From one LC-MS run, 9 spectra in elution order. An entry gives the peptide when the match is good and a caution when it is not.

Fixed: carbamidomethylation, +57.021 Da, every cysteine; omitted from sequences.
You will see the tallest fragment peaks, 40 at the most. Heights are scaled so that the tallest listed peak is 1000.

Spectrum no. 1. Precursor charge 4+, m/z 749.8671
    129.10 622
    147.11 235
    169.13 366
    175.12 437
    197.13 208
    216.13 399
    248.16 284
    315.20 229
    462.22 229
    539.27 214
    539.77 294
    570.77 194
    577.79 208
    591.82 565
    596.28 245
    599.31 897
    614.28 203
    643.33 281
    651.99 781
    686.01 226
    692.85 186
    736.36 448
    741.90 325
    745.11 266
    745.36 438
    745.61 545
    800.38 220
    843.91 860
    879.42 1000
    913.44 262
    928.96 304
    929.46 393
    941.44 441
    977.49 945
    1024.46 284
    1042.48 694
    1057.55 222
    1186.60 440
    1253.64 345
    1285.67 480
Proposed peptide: EEARQPTETPVASQSSDKPSRDPETPR selected as M+1
Estimated confidence: 90%
Lower-ranked matches: nothing close
Modifications: none; Calculated monoisotopic mass: 2994.4279 Da; Source protein: Cell division cycle-associated protein 3 (CDCA3, Q99618); Position in protein: 153-179; Order taken from the database: E1-Q5, P6-E8, S16-D17, K18-D22, P23-P26
Marked peaks:
    129.10 622 = ?
    147.11 235 = ?
    169.13 366 = int PV-CO
    175.12 437 = y1
    197.13 208 = int PV
    216.13 399 = ?
    248.16 284 = ?
    315.20 229 = ?
    462.22 229 = b8-H2O++
    539.27 214 = ?
    539.77 294 = ?
    570.77 194 = ?
    577.79 208 = ?
    591.82 565 = y10++
    596.28 245 = b5-H2O
    599.31 897 = y5
    614.28 203 = b5
    643.33 281 = ?
    651.99 781 = y18+++
    686.01 226 = ?
    692.85 186 = y12++
    736.36 448 = y13++
    741.90 325 = ?
    745.11 266 = precursor-H2O++++
    745.36 438 = precursor-NH3++++
    745.61 545 = precursor-NH3++++ iso1
    800.38 220 = y14++
    843.91 860 = y15++
    879.42 1000 = y16++
    913.44 262 = a8
    928.96 304 = y17++
    929.46 393 = y17++ iso1
    941.44 441 = b8
    977.49 945 = y18++
    1024.46 284 = b9-H2O
    1042.48 694 = b9
    1057.55 222 = ?
    1186.60 440 = ?
    1253.64 345 = ?
    1285.67 480 = ?

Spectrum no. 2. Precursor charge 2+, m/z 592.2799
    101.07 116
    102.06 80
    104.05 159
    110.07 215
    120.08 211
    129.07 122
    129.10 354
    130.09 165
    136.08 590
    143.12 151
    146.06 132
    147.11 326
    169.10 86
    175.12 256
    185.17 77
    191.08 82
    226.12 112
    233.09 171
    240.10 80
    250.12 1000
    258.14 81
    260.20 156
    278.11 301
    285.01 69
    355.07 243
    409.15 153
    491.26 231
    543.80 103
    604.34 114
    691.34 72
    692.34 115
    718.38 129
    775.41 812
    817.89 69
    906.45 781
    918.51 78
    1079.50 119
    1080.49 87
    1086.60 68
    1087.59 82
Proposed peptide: NYMGNLSQTR
Estimated confidence: 99%
Lower-ranked matches: nothing close
Modifications: none; Calculated monoisotopic mass: 1182.5452 Da; Source protein: Hepatocyte growth factor (HGF, P14210); Position in protein: 398-407; Order taken from the database: N1-Y2, S7-T9
Marked peaks:
    101.07 116 = Imm-Q
    102.06 80 = ?
    104.05 159 = Imm-M
    110.07 215 = ?
    120.08 211 = ?
    129.07 122 = ?
    129.10 354 = ?
    130.09 165 = ?
    136.08 590 = Imm-Y
    143.12 151 = ?
    146.06 132 = ?
    147.11 326 = ?
    169.10 86 = ?
    175.12 256 = y1
    185.17 77 = ?
    191.08 82 = ?
    226.12 112 = ?
    233.09 171 = ?
    240.10 80 = ?
    250.12 1000 = a2
    258.14 81 = ?
    260.20 156 = ?
    278.11 301 = b2
    285.01 69 = ?
    355.07 243 = ?
    409.15 153 = b3
    491.26 231 = y4
    543.80 103 = ?
    604.34 114 = y5
    691.34 72 = ?
    692.34 115 = ?
    718.38 129 = y6
    775.41 812 = y7
    817.89 69 = ?
    906.45 781 = y8
    918.51 78 = ?
    1079.50 119 = ?
    1080.49 87 = ?
    1086.60 68 = ?
    1087.59 82 = ?

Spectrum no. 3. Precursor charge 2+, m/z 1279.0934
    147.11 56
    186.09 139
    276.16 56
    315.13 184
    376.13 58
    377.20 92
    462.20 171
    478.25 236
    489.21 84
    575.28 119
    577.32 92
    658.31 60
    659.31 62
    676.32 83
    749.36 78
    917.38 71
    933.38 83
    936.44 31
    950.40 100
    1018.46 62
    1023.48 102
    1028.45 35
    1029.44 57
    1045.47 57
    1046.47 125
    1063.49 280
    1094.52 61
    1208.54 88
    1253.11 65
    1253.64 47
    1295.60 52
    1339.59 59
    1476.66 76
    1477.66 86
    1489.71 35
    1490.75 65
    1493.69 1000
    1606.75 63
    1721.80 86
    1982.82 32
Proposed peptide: NAEFLTCNIPTSNASNNMVTTEK selected as M+1
Estimated confidence: 90%
Lower-ranked matches: nothing close
Modifications: only the fixed ones; Calculated monoisotopic mass: 2555.1632 Da; Source protein: Double-stranded RNA-specific adenosine deaminase (ADAR, P55265); Position in protein: 386-408; Order taken from the database: N1-A2, C7-N8, P10-T11, N16-M18
Marked peaks:
    147.11 56 = y1
    186.09 139 = b2
    276.16 56 = y2
    315.13 184 = b3
    376.13 58 = int TCN
    377.20 92 = y3
    462.20 171 = b4
    478.25 236 = y4
    489.21 84 = int LTCN
    575.28 119 = b5
    577.32 92 = y5
    658.31 60 = b6-H2O
    659.31 62 = b6-NH3
    676.32 83 = b6
    749.36 78 = ?
    917.38 71 = ?
    933.38 83 = b8-NH3
    936.44 31 = y8
    950.40 100 = b8
    1018.46 62 = ?
    1023.48 102 = y9
    1028.45 35 = ?
    1029.44 57 = ?
    1045.47 57 = b9-H2O
    1046.47 125 = b9-NH3
    1063.49 280 = b9
    1094.52 61 = y10
    1208.54 88 = y11
    1253.11 65 = ?
    1253.64 47 = ?
    1295.60 52 = y12
    1339.59 59 = ?
    1476.66 76 = y14-NH3
    1477.66 86 = y14-NH3 iso1
    1489.71 35 = ?
    1490.75 65 = ?
    1493.69 1000 = y14
    1606.75 63 = ?
    1721.80 86 = ?
    1982.82 32 = ?

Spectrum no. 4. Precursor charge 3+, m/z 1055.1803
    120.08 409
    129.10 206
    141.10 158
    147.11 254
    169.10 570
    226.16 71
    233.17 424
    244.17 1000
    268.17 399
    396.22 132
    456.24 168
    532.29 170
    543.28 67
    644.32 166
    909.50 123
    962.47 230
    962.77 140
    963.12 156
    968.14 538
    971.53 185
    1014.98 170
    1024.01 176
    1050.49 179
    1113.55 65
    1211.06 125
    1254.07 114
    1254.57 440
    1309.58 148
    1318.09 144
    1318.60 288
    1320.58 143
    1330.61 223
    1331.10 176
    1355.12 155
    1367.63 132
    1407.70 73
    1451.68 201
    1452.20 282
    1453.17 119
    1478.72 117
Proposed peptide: FLPAVQSSSFASSTHCQ(deam)TLQNNITSPDPK
Estimated confidence: 45%
Lower-ranked matches: FLPAVQSSSFASSTHCQTLQNNITSPDPK selected as M+1 [40%]; something else [15%]
Source protein: Glutamine and serine-rich protein 1 (QSER1, Q2KHR3); Position in protein: 515-543
Marked peaks for the first candidate:
    120.08 409 = Imm-F
    129.10 206 = y1-H2O
    141.10 158 = int PA-CO
    147.11 254 = y1
    169.10 570 = int PA
    226.16 71 = y2-H2O
    233.17 424 = a2
    244.17 1000 = y2
    268.17 399 = int PAV
    396.22 132 = int PAVQ
    456.24 168 = y4
    532.29 170 = ?
    543.28 67 = y5
    644.32 166 = y6
    909.50 123 = ?
    962.47 230 = ?
    962.77 140 = ?
    963.12 156 = ?
    968.14 538 = ?
    971.53 185 = ?
    1014.98 170 = ?
    1024.01 176 = ?
    1050.49 179 = y19++
    1113.55 65 = y10
    1211.06 125 = y22++
    1254.07 114 = ?
    1254.57 440 = y23++
    1309.58 148 = ?
    1318.09 144 = ?
    1318.60 288 = y24++
    1320.58 143 = ?
    1330.61 223 = ?
    1331.10 176 = ?
    1355.12 155 = ?
    1367.63 132 = ?
    1407.70 73 = ?
    1451.68 201 = b27-H2O++
    1452.20 282 = ?
    1453.17 119 = ?
    1478.72 117 = ?

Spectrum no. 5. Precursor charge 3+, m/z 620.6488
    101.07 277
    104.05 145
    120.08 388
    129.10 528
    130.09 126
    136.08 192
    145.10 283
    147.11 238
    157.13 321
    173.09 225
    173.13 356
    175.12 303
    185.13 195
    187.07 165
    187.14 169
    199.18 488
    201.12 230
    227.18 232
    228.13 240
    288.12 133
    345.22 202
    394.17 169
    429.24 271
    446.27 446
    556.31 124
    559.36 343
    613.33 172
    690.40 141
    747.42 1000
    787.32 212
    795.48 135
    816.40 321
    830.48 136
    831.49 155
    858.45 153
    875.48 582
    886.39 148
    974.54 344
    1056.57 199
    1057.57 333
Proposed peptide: TADADQQGVVQGMITGIR
Estimated confidence: 99%
Lower-ranked matches: nothing close
Modifications: none; Calculated monoisotopic mass: 1858.9207 Da; Source protein: Hippocampus abundant transcript 1 protein (MFSD14A, Q96MC6); Position in protein: 361-378; Order taken from the database: T1-A2, A4-G8, G16-I17
Marked peaks:
    101.07 277 = Imm-Q
    104.05 145 = Imm-M
    120.08 388 = ?
    129.10 528 = ?
    130.09 126 = ?
    136.08 192 = ?
    145.10 283 = a2
    147.11 238 = ?
    157.13 321 = ?
    173.09 225 = b2
    173.13 356 = ?
    175.12 303 = y1
    185.13 195 = ?
    187.07 165 = int AD
    187.14 169 = ?
    199.18 488 = ?
    201.12 230 = ?
    227.18 232 = ?
    228.13 240 = int VQ
    288.12 133 = b3
    345.22 202 = y3
    394.17 169 = ?
    429.24 271 = ?
    446.27 446 = y4
    556.31 124 = ?
    559.36 343 = y5
    613.33 172 = ?
    690.40 141 = y6
    747.42 1000 = y7
    787.32 212 = b8
    795.48 135 = ?
    816.40 321 = ?
    830.48 136 = ?
    831.49 155 = ?
    858.45 153 = y8-NH3
    875.48 582 = y8
    886.39 148 = b9
    974.54 344 = y9
    1056.57 199 = ?
    1057.57 333 = ?

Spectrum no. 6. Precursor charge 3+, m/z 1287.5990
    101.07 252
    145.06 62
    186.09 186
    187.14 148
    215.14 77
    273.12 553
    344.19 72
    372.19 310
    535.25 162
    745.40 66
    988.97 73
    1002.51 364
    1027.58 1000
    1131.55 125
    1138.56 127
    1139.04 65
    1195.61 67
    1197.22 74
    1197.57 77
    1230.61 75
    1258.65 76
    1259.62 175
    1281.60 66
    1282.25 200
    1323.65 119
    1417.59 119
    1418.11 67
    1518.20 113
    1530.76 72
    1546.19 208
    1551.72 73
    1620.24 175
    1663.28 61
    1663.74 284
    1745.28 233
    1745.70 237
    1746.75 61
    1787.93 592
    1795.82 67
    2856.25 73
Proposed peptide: SGQVYSFGCN(deam)DEGALGRDTSVEGSEMVPGKVELQEK
Estimated confidence: 85%
Lower-ranked matches: SGQVYSFGCNDEGALGRDTSVEGSEMVPGKVELQEK selected as M+1 [5%]
Modifications: deamidation on N10; Calculated monoisotopic mass: 3859.7517 Da; Source protein: Regulator of chromosome condensation (RCC1, P18754); Position in protein: 85-120; Order taken from the database: S1-G2, F7-G8, C9-E12, G13-E22, G23-V27, P28-K30, V31-K36
Marked peaks for the first candidate:
    101.07 252 = Imm-Q
    145.06 62 = b2
    186.09 186 = int GQ
    187.14 148 = ?
    215.14 77 = ?
    273.12 553 = b3
    344.19 72 = a4
    372.19 310 = b4
    535.25 162 = b5
    745.40 66 = y6
    988.97 73 = ?
    1002.51 364 = ?
    1027.58 1000 = y9
    1131.55 125 = ?
    1138.56 127 = ?
    1139.04 65 = ?
    1195.61 67 = ?
    1197.22 74 = ?
    1197.57 77 = ?
    1230.61 75 = ?
    1258.65 76 = y24++
    1259.62 175 = ?
    1281.60 66 = precursor-H2O+++
    1282.25 200 = ?
    1323.65 119 = ?
    1417.59 119 = b27++
    1418.11 67 = ?
    1518.20 113 = y28++
    1530.76 72 = y14
    1546.19 208 = ?
    1551.72 73 = ?
    1620.24 175 = y30++
    1663.28 61 = ?
    1663.74 284 = y31++
    1745.28 233 = y32++
    1745.70 237 = ?
    1746.75 61 = ?
    1787.93 592 = ?
    1795.82 67 = ?
    2856.25 73 = ?

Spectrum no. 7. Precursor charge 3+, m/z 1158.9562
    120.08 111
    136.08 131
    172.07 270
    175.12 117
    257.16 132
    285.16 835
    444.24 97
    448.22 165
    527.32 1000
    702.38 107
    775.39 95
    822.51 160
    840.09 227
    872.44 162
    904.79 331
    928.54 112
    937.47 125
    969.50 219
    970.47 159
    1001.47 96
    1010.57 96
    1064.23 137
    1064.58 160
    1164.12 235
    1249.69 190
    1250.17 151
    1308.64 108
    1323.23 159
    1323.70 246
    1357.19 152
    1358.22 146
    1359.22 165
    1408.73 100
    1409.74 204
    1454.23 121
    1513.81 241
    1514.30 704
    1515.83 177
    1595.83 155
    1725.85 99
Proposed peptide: NGIYPLTAFGLPRPQQPQQEEVTSPVVPPSVK selected as M+1
Estimated confidence: 90%
Lower-ranked matches: nothing close
Modifications: none; Calculated monoisotopic mass: 3472.8355 Da; Source protein: Nuclear receptor-binding protein (NRBP1, Q9UHY1); Position in protein: 399-430; Order taken from the database: N1-G2, P5-L6, A8-L11, P12-S24, P25-V27, P28-K32
Marked peaks:
    120.08 111 = Imm-F
    136.08 131 = Imm-Y
    172.07 270 = b2
    175.12 117 = ?
    257.16 132 = a3
    285.16 835 = b3
    444.24 97 = ?
    448.22 165 = b4
    527.32 1000 = y5
    702.38 107 = ?
    775.39 95 = ?
    822.51 160 = y8
    840.09 227 = ?
    872.44 162 = ?
    904.79 331 = ?
    928.54 112 = ?
    937.47 125 = ?
    969.50 219 = ?
    970.47 159 = ?
    1001.47 96 = ?
    1010.57 96 = ?
    1064.23 137 = ?
    1064.58 160 = ?
    1164.12 235 = y21++
    1249.69 190 = ?
    1250.17 151 = ?
    1308.64 108 = ?
    1323.23 159 = ?
    1323.70 246 = ?
    1357.19 152 = ?
    1358.22 146 = y25++
    1359.22 165 = ?
    1408.73 100 = y26++
    1409.74 204 = ?
    1454.23 121 = ?
    1513.81 241 = y28++
    1514.30 704 = y28++ iso1
    1515.83 177 = ?
    1595.83 155 = ?
    1725.85 99 = ?

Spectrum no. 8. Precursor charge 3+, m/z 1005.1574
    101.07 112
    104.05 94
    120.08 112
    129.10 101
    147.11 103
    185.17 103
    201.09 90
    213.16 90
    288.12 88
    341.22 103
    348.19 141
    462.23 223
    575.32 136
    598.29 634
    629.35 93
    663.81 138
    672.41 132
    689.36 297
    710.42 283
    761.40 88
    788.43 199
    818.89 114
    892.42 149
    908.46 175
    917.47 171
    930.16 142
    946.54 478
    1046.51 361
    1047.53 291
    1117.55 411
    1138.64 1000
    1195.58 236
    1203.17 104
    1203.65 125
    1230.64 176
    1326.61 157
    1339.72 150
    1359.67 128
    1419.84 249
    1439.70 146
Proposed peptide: PVAHIDQFTADMLGSAELAEEVNLNGSGK
Estimated confidence: 99%
Lower-ranked matches: nothing close
Modifications: none; Calculated monoisotopic mass: 3012.4499 Da; Source protein: T-complex protein 1 subunit delta (CCT4, P50991); Position in protein: 344-372; Order taken from the database: P1-Q7, T9-D11, G14-A16, G26-G28
Marked peaks:
    101.07 112 = Imm-Q
    104.05 94 = Imm-M
    120.08 112 = Imm-F
    129.10 101 = y1-H2O
    147.11 103 = y1
    185.17 103 = ?
    201.09 90 = int AE
    213.16 90 = ?
    288.12 88 = int TAD
    341.22 103 = ?
    348.19 141 = y4
    462.23 223 = y5
    575.32 136 = y6
    598.29 634 = b11++
    629.35 93 = ?
    663.81 138 = b12++
    672.41 132 = ?
    689.36 297 = y7
    710.42 283 = ?
    761.40 88 = b7
    788.43 199 = y8
    818.89 114 = b16-H2O++
    892.42 149 = b17++
    908.46 175 = b8
    917.47 171 = y9
    930.16 142 = ?
    946.54 478 = ?
    1046.51 361 = y10
    1047.53 291 = ?
    1117.55 411 = y11
    1138.64 1000 = ?
    1195.58 236 = b11
    1203.17 104 = ?
    1203.65 125 = ?
    1230.64 176 = y12
    1326.61 157 = b12
    1339.72 150 = ?
    1359.67 128 = y13
    1419.84 249 = ?
    1439.70 146 = b13

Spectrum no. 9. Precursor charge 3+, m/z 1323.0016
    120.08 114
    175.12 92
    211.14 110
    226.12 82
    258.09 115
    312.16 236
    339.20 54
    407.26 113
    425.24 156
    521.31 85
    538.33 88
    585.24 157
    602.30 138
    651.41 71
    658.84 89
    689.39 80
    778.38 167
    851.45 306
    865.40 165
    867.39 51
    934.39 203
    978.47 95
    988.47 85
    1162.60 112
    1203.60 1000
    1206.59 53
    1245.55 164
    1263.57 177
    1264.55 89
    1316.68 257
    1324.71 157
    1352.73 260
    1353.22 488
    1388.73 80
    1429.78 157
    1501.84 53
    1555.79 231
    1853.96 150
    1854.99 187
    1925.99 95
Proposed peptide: ESIPCPTESVYPPLVNCVAPVDIILPQITSNMWAR
Estimated confidence: 60%
Lower-ranked matches: something else [40%]
Marked peaks:
    120.08 114 = ?
    175.12 92 = y1
    211.14 110 = int IP
    226.12 82 = int PQ
    258.09 115 = int PC
    312.16 236 = b3-H2O
    339.20 54 = int LPQ
    407.26 113 = int PPLV
    425.24 156 = int PVDI
    521.31 85 = int PPLVN
    538.33 88 = int PVDII
    585.24 157 = int PCPTE
    602.30 138 = y10++
    651.41 71 = int PVDIIL
    658.84 89 = y11++
    689.39 80 = ?
    778.38 167 = ?
    851.45 306 = ?
    865.40 165 = y7
    867.39 51 = ?
    934.39 203 = ?
    978.47 95 = y8
    988.47 85 = ?
    1162.60 112 = ?
    1203.60 1000 = y10
    1206.59 53 = ?
    1245.55 164 = b11-H2O
    1263.57 177 = b11
    1264.55 89 = ?
    1316.68 257 = y11
    1324.71 157 = ?
    1352.73 260 = y24++
    1353.22 488 = ?
    1388.73 80 = ?
    1429.78 157 = y12
    1501.84 53 = ?
    1555.79 231 = ?
    1853.96 150 = y16
    1854.99 187 = ?
    1925.99 95 = ?

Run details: Sampled organism(s): Homo sapiens. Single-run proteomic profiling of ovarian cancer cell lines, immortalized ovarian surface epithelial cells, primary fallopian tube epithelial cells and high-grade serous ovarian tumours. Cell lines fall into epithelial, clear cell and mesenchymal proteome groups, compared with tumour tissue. Recorded for this sample: material: cell line; strain: A2780. Proteolytic enzyme: trypsin. The peptide ions were fragmented by HCD.